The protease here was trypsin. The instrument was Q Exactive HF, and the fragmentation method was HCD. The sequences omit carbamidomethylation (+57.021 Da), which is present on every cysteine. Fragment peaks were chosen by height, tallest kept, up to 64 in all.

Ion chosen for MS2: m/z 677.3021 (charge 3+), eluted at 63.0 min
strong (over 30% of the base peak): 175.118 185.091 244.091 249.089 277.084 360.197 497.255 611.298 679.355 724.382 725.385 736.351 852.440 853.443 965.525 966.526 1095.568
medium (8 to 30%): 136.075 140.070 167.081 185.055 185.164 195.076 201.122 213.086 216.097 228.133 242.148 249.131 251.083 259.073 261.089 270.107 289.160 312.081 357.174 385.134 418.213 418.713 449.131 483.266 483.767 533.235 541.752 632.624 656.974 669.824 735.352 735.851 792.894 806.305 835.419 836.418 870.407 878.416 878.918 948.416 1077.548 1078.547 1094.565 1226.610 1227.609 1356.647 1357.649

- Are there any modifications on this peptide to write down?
  Yes, this peptide has oxidation on M1.

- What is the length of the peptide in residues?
  Its length is 17 residues.

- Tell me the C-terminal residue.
  Arginine (R)

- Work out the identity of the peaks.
  y1 at 175.118 | y2 at 289.160 | y3 at 360.197 | y4 at 497.255 | y4²⁺ at 249.131 | y5 at 611.298 | y6 at 724.382 | y7 at 852.440 | y8 at 965.525 | y8²⁺ at 483.266 | y9 at 1094.565 | b2 at 277.084 | b4 at 449.131 | y7-NH3 at 835.419 | y7-NH3²⁺ at 418.213 | y9-NH3 at 1077.548 | b2-CH4SO at 213.086 | b2-H2O at 259.073 | b3-CH4SO at 270.107 | b4-CH4SO at 385.134 | a2 at 249.089 | int. LNE at 357.174 | y9-NH3 isotope at 1078.547

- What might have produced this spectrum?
  M(ox)EGDLNEMEIQLNHANR
Estimated confidence: 95%

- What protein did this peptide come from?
  Myosin-4 (Myh4, Q5SX39), residues 1622 to 1638; it is shared, with other genes numbering 1.

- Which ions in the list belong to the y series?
  y1, y2, y3, y4, y5, y6, y7, y8 and y9.

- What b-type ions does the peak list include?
  b2 and b4.

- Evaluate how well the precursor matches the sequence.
  A theoretical m/z of 677.3071 puts the error at -7.3 ppm.